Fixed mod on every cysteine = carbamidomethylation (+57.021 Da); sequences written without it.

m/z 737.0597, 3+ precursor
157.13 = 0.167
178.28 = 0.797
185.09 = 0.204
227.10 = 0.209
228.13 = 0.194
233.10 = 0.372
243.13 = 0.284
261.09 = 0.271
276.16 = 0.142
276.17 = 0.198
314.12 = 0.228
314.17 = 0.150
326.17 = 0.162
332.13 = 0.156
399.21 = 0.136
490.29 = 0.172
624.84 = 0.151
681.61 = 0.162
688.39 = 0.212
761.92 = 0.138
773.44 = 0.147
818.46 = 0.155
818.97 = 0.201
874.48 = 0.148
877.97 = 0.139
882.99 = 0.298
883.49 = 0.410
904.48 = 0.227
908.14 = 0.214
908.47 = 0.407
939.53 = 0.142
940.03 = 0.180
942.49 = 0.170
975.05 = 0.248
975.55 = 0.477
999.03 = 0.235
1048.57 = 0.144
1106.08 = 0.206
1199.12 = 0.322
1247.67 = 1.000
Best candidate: EMALELFKPFVMKELVER (90%)
Elemental formula: C102H165N23O27S2 | Precursor error: -5.2 ppm | Intensity explained: 52% | Bonds covered: 9 of 17 | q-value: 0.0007 | Order taken from the database: E1-M2, P9-V11, K13-R18
Assignments: 233.10 is a2+ | 261.09 is b2+ | 314.12 is b3-H2O+ | 314.17 is y5-H2O++ | 332.13 is b3+ | 688.39 is y11++ | 761.92 is y12++ | 773.44 is y6+ | 818.46 is y13++ | 818.97 is y13++ 13C | 874.48 is y14-NH3++ | 882.99 is y14++ | 883.49 is y14++ 13C | 904.48 is y7+ | 939.53 is y15++ | 940.03 is y15++ 13C | 975.05 is y16++ | 975.55 is y16++ 13C | 1247.67 is y10+

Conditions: Cleavage enzyme: trypsin. The peptides were measured on Orbitrap Fusion Lumos.